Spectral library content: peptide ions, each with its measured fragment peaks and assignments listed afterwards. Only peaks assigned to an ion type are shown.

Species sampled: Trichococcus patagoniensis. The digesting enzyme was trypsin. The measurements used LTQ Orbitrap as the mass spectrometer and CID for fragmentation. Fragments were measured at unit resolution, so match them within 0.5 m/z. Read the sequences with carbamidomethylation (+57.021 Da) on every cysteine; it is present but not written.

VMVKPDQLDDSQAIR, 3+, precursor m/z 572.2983
peak 175.23 14 "y(1)"
peak 555.43 100 "b(5)"
peak 556.54 16 "b(5) M+1"
peak 562.77 33 "b(10)-H2O(2+) or b(10)-NH3(2+)"
peak 689.45 9 "y(6)"
peak 742.97 48 "y(13)(2+)"
peak 770.84 28 "b(14)(2+)"
peak 804.36 17 "y(7)"
peak 808.54 23 "y(14)(2+)"
Confidence: confident